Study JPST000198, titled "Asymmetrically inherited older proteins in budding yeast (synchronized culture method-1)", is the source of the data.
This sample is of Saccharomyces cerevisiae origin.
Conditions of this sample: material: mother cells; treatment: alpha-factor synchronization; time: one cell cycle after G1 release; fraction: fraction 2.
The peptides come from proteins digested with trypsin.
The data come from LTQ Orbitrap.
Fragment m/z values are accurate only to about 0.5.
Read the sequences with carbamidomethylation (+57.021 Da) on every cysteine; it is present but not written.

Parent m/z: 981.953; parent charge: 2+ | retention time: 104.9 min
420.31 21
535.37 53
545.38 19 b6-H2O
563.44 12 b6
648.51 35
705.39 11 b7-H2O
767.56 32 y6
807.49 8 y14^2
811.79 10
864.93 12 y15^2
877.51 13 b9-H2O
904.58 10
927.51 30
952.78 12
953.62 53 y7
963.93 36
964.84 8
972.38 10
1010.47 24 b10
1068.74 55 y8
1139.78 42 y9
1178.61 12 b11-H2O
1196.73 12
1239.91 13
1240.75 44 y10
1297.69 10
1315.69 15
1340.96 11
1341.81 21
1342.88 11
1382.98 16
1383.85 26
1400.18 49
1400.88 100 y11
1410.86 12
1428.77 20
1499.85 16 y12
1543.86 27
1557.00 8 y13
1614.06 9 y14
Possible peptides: {"FSDGGVCTADWLIDSWK[+6.0201]": "very high"}
Mods: a heavy SILAC label on K17; Elemental formula: C82[13C]6H125N21O28S; Monoisotopic mass: 1961.8925 Da; Matched intensity: 50%; Protein: Medium-chain fatty acid ethyl ester synthase/esterase 2 (EHT1, P38295); Precursor neutral mass: 1961.891 Da; Residues the ladder does not order: F1-S2, L12-K17